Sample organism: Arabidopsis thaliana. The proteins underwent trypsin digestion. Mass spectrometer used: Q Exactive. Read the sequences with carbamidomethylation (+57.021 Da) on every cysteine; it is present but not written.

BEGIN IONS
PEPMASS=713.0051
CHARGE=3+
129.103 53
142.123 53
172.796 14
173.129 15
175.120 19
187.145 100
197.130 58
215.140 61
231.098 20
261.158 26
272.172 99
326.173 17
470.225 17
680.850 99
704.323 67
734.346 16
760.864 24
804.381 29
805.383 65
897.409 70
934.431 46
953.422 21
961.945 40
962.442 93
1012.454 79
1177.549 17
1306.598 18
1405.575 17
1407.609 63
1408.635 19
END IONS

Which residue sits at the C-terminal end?
Lysine, i.e. K.

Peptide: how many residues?
It contains 21 residues.

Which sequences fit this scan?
{"ITEGESITEDKEANSSNAGGK": "99%"}

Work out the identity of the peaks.
261.158 y3, 734.346 y8, 805.383 y9, 934.431 y10, 1177.549 y12, 1306.598 y13, 1407.609 y14, 704.323 y14^2+, 760.864 y15^2+, 804.381 y16^2+, 897.409 y18^2+, 961.945 y19^2+, 1012.454 y20^2+, 215.140 b2, 129.103 y1-18, 953.422 y19-17^2+, 197.130 b2-18, 326.173 b3-18, 187.145 a2, 231.098 internal TE

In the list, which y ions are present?
y3, y8, y9, y10, y12, y13, y14, y15, y16, y18, y19 and y20.

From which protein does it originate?
Uncharacterized protein At2g22400 (At2g22400, Q9SJZ4), residues 574 to 594; number of other genes with the same peptide: 4.

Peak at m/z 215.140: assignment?
The ion observed at m/z 215.140 is b2. It represents the first 2 residues (IT), charge 1+.